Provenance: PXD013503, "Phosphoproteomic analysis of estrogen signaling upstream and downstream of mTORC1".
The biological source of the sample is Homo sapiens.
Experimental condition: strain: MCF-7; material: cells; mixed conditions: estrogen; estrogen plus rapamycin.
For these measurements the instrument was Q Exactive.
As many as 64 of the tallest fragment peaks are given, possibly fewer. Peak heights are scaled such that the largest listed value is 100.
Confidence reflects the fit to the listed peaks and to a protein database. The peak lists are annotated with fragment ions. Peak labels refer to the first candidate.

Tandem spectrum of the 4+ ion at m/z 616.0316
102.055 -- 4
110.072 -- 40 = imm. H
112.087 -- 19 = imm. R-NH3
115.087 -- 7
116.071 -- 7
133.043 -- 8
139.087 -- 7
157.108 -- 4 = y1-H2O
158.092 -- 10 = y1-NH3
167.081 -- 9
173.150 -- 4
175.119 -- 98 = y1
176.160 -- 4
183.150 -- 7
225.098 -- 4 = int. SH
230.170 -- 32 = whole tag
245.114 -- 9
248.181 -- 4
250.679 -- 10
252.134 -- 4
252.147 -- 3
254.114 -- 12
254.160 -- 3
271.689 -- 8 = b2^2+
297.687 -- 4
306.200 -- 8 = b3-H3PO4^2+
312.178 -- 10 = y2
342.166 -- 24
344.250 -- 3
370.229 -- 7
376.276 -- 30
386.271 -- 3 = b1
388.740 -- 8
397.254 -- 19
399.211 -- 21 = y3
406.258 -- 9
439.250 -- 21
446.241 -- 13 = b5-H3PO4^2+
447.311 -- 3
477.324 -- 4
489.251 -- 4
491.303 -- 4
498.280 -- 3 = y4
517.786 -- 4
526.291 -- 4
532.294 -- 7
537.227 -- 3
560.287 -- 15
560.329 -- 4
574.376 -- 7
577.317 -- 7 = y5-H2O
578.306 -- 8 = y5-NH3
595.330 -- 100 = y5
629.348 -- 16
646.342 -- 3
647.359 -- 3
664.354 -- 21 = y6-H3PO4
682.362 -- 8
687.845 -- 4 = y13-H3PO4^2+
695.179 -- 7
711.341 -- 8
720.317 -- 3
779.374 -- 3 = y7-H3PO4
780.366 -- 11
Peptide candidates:
1. [TMT6plex]-RRS[Phospho]LS[Phospho]PLGGRDDS[Phospho]PVSHR (99%)
Modifications: a TMT 6/10/11-plex tag on the N-terminus, phosphorylation on S3, phosphorylation on S5 and phosphorylation on S13
Formula: C89[13C]4H161N33[15N]O38P3
Calculated monoisotopic mass: 2460.1028 Da
Mass error: -2.3 ppm
Cleavages seen: 7 of 17
Species: Homo sapiens
Order taken from the database: S3-S13